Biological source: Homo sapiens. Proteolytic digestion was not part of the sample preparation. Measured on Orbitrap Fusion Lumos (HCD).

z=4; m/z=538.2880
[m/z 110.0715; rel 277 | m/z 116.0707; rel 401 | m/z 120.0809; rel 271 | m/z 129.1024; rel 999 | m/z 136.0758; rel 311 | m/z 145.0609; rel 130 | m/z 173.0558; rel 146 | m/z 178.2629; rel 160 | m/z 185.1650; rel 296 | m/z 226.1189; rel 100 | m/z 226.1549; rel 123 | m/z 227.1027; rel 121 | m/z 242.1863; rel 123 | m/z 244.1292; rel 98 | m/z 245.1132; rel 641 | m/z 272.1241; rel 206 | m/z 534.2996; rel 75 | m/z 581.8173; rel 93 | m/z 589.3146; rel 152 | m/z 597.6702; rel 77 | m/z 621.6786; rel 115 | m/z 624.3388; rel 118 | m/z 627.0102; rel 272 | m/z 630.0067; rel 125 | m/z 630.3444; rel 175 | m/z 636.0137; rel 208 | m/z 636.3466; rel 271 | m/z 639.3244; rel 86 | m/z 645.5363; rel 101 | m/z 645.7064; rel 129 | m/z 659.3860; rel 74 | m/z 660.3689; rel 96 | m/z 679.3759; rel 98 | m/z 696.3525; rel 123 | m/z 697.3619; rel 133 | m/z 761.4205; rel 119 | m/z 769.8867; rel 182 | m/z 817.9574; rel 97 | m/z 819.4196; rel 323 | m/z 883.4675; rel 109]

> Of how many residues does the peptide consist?
Peptide length = 19 residues.

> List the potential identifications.
- DGVIKVFNDMKVRKSSTPE	confident, 99%

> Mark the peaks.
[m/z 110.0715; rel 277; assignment ? | m/z 116.0707; rel 401; assignment ? | m/z 120.0809; rel 271; assignment F immonium | m/z 129.1024; rel 999; assignment ? | m/z 136.0758; rel 311; assignment ? | m/z 145.0609; rel 130; assignment a2 | m/z 173.0558; rel 146; assignment b2 | m/z 178.2629; rel 160; assignment ? | m/z 185.1650; rel 296; assignment ? | m/z 226.1189; rel 100; assignment ? | m/z 226.1549; rel 123; assignment ? | m/z 227.1027; rel 121; assignment y2-H2O | m/z 242.1863; rel 123; assignment int. IK | m/z 244.1292; rel 98; assignment a3 | m/z 245.1132; rel 641; assignment y2 | m/z 272.1241; rel 206; assignment b3 | m/z 534.2996; rel 75; assignment ? | m/z 581.8173; rel 93; assignment y10^2 | m/z 589.3146; rel 152; assignment y15^3 | m/z 597.6702; rel 77; assignment ? | m/z 621.6786; rel 115; assignment ? | m/z 624.3388; rel 118; assignment ? | m/z 627.0102; rel 272; assignment y16^3 | m/z 630.0067; rel 125; assignment ? | m/z 630.3444; rel 175; assignment ? | m/z 636.0137; rel 208; assignment b17^3 | m/z 636.3466; rel 271; assignment b17^3 M+1 | m/z 639.3244; rel 86; assignment y11^2 | m/z 645.5363; rel 101; assignment ? | m/z 645.7064; rel 129; assignment ? | m/z 659.3860; rel 74; assignment ? | m/z 660.3689; rel 96; assignment ? | m/z 679.3759; rel 98; assignment ? | m/z 696.3525; rel 123; assignment y12^2 | m/z 697.3619; rel 133; assignment ? | m/z 761.4205; rel 119; assignment ? | m/z 769.8867; rel 182; assignment y13^2 | m/z 817.9574; rel 97; assignment ? | m/z 819.4196; rel 323; assignment y14^2 | m/z 883.4675; rel 109; assignment y15^2]

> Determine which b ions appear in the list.
b2, b3 and b17.